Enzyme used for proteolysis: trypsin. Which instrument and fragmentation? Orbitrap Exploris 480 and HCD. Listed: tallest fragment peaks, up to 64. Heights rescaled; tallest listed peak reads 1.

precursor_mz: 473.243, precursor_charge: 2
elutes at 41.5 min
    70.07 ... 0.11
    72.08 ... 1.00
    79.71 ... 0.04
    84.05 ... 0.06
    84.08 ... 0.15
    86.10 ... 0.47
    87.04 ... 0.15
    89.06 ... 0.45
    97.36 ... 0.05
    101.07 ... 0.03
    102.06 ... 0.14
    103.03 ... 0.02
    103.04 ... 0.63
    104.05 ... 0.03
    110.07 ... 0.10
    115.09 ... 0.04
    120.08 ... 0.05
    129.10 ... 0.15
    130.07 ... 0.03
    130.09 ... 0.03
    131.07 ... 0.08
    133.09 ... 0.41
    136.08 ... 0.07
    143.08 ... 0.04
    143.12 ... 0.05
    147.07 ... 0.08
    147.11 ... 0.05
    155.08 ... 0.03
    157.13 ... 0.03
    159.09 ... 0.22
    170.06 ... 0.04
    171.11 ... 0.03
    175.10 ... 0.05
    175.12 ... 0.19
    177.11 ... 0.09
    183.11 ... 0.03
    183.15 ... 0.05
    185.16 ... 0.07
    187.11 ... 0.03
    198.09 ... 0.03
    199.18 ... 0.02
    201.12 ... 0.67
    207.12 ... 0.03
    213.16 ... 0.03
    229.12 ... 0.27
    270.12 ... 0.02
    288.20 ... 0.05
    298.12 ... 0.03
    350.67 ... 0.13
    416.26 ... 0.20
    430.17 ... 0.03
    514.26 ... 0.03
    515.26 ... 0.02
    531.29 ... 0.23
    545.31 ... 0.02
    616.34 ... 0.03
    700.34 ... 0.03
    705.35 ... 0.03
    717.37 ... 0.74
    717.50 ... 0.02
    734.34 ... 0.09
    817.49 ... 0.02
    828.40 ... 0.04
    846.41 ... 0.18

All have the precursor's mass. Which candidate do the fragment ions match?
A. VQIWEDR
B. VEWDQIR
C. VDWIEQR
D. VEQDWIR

B fits best. Count the b and y ions that match: 2 for A, 7 for B, 4 for C and 5 for D.

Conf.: high, 99%
Peaks accounted for: 175.12 = y1 | 288.20 = y2 | 416.26 = y3 | 531.29 = y4 | 717.37 = y5 | 846.41 = y6 | 229.12 = b2 | 514.26 = y4-17 | 700.34 = y5-17 | 350.67 = y5-17^2+ | 828.40 = y6-18 | 201.12 = a2 | 430.17 = int. WDQ | 72.08 = imm. V | 84.05 = imm. E-18 | 86.10 = imm. L/I | 101.07 = imm. Q | 102.06 = imm. E | 159.09 = imm. W